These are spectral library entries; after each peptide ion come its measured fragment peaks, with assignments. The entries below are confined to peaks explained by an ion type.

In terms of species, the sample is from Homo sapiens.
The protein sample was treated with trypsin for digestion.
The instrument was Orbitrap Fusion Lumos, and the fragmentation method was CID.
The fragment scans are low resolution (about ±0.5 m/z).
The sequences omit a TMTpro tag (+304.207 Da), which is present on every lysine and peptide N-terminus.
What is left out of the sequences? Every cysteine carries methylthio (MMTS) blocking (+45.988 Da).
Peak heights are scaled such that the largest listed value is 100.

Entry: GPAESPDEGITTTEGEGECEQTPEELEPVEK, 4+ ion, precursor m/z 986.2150
388.88 43 y4++
451.35 11 y1
580.35 20 y2
659.39 12 b4
687.38 11 y9++
738.10 12 y10++
746.38 10 b5
776.52 100 y4
777.45 31 y4 M+1
905.56 13 y5
938.70 12 b16++
1031.68 11 b18++
1034.17 22 y15++
1087.50 7 b8
1098.71 5 y16++
1127.22 22 y17++
1191.73 7 y18++
1234.75 15 b21++
1242.26 6 y19++
1257.63 21 b10
1258.58 11 b10 M+1
1276.26 9 b22-H2O++
1285.31 49 b22++
1292.58 6 y20++
1358.68 5 b11
1459.67 8 b12
1460.71 5 b12 M+1
1574.95 8 b27-H2O++
1583.92 29 b27++
Assignment confidence: 0.99

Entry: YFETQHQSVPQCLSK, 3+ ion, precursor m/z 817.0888
451.25 5 y1
513.48 11 y6++
538.36 10 y2
555.91 6 b6++
620.00 29 b7++
651.42 4 y3
654.31 14 b8-H2O++
663.34 18 b8++
704.10 100 b9-H2O++
713.03 39 b9++
744.35 3 b3
800.38 9 y4
801.38 3 y4 M+1
928.42 2 y5
973.47 7 b5
974.52 3 b5 M+1
1000.09 2 b14++
1025.54 97 y6
1026.52 57 y6 M+1
1110.65 6 b6
1111.48 5 b6 M+1
1124.62 3 y7
1424.67 5 b9
Assignment confidence: 0.99

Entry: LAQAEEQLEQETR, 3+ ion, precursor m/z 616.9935
276.18 11 y2
418.26 8 b1
473.65 19 b6++
489.29 9 b2
517.21 35 y8++
533.31 18 y4
534.44 7 y4 M+1
589.27 41 a3
594.56 75 b8++
599.32 100 b3-H2O
600.29 15 b3-H2O M+1
611.19 17 precursor-H2O+++
659.03 16 b9++
662.28 22 y5
775.36 12 y6
776.38 8 y6 M+1
787.29 9 b11++
817.36 21 b5
Assignment confidence: 0.99

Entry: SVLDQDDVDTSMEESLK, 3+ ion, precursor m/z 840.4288
451.31 100 y1
452.29 21 y1 M+1
564.39 29 y2
565.41 8 y2 M+1
588.88 6 b8++
604.39 5 b3
646.46 5 b9++
651.40 22 y3
652.34 7 y3 M+1
697.09 11 b10++
731.63 14 b11-H2O++
780.52 14 y4
781.48 8 y4 M+1
797.01 17 b12-H2O++
806.02 4 b12++
870.51 25 b13++
891.45 4 y5-H2O
909.49 10 y5
910.53 5 y5 M+1
935.21 28 b14++
969.70 42 b15-H2O++
978.68 28 b15++
1026.21 83 b16-H2O++
1035.21 12 b16++
1176.65 20 b8
1177.62 14 b8 M+1
1291.65 5 b9
1392.65 10 b10
1393.64 5 b10 M+1
1479.73 5 b11
1480.77 6 b11 M+1
1610.70 4 b12
1611.68 5 b12 M+1
Assignment confidence: 0.99